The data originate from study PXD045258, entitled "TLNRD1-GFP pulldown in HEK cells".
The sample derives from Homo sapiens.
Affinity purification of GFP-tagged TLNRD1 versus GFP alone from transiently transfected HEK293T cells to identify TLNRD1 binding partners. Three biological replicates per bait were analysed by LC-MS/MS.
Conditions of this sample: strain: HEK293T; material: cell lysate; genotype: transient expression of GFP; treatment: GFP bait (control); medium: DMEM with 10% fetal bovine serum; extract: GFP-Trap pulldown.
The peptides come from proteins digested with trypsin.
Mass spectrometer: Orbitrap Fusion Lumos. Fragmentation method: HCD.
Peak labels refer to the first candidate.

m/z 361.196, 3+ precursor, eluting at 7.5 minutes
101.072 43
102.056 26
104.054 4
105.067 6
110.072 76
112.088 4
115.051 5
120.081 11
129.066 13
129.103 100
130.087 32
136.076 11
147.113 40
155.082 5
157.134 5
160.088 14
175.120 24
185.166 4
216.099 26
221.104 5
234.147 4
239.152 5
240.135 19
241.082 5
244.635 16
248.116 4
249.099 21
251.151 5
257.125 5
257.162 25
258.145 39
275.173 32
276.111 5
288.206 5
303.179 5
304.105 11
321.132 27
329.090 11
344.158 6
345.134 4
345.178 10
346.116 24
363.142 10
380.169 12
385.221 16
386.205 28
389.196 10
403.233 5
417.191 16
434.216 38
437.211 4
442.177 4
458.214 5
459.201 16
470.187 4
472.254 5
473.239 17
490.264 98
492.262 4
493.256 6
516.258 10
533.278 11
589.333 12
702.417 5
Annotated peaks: y1 +K at 147.11, y2 +Q at 275.17, y3 +Q at 403.23, y4 +S at 490.26, y5 +V at 589.33, y6 +L at 702.42, b3 +NQH at 380.17, b4 +L at 493.26, y1-H2O at 129.10, y1-NH3 at 130.09, y2-H2O at 257.16, y2-NH3 at 258.15, y3-H2O at 385.22, y3-NH3 at 386.21, y4-H2O at 472.25, y4-NH3 at 473.24, b3-NH3 at 363.14, int SQQ at 344.16, Imm-Q at 101.07, Imm-H at 110.07
Candidate: NQHLVSQQK (confidence 0.99)
Modifications: none | Calculated monoisotopic mass: 1080.5676 Da | Backbone bonds with an ion: 6 of 8 | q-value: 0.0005 | Protein's organism: Homo sapiens | Neutral mass: 1080.566 Da